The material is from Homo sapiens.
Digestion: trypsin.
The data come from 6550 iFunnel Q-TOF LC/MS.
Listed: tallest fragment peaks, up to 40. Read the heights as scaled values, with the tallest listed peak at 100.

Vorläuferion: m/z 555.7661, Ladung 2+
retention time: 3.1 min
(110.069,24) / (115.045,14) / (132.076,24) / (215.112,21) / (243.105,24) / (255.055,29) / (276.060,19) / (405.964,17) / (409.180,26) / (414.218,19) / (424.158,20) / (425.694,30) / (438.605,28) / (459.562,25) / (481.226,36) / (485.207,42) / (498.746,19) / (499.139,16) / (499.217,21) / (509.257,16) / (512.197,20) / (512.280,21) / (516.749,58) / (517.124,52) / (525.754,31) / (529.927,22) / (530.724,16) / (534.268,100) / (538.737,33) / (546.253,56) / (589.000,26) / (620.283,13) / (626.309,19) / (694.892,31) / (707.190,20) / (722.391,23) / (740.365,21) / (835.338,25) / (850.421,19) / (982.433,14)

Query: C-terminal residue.
The residue is lysine (K).

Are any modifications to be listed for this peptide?
Yes - carbamylation on the N-terminus.

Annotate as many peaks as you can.
512.280 -> y4, 740.365 -> y6, 498.746 -> y8^2, 243.105 -> b2, 485.207 -> b4, 850.421 -> y7-H2O, 215.112 -> a2, 110.069 -> immonium H

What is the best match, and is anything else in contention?
1. (carb)-AQQNNVEHK (0.90)

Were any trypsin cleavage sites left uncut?
No.

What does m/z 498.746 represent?
The peak at m/z 498.746 belongs to y8^2, i.e. the last 8 residues (QQNNVEHK), charge 2+.